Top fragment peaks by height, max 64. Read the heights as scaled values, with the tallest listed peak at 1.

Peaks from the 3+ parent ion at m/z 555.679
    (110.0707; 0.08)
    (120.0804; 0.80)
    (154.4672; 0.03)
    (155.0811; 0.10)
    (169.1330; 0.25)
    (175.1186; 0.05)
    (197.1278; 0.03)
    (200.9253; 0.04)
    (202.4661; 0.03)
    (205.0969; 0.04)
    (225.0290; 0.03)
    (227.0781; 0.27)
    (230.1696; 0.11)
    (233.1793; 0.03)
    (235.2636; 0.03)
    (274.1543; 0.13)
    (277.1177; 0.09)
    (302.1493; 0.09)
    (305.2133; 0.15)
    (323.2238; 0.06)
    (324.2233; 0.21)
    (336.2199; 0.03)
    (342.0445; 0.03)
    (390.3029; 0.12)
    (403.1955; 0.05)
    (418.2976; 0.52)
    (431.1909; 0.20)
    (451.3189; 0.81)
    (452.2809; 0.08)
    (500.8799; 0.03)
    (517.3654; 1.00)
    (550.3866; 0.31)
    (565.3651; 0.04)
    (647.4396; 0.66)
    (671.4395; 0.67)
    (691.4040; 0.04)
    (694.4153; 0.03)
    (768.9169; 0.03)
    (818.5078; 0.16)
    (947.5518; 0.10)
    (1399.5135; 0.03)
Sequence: (tmtpro)-LVPGFEAPVK(tmtpro)
Match confidence: high
Modified residues: a TMTpro tag on the N-terminus and a TMTpro tag on K10 | Molecular formula: C67[13C]14H131N13[15N]4O19 | Monoisotopic mass: 1664.0158 Da | Intensity explained: 83% | Stretches of unproven order: P3-G4
Ions assigned: 451.3189 -> y1+, 550.3866 -> y2+, 647.4396 -> y3+, 324.2233 -> y3++, 418.2976 -> b1+, 517.3654 -> b2+, 671.4395 -> b4+, 818.5078 -> b5+, 947.5518 -> b6+, 390.3029 -> a1+, 155.0811 -> internal PG, 169.1330 -> internal VP-CO, 197.1278 -> internal VP, 205.0969 -> internal GF, 277.1177 -> internal FE, 302.1493 -> internal PGF, 431.1909 -> internal PGFE, 120.0804 -> imm. F, 305.2133 -> cleaved tag

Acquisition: The proteins had been digested by trypsin. Instrument | Orbitrap Exploris 480. Fragment m/z values are singly charged equivalents where a charge could be assigned, and as recorded otherwise.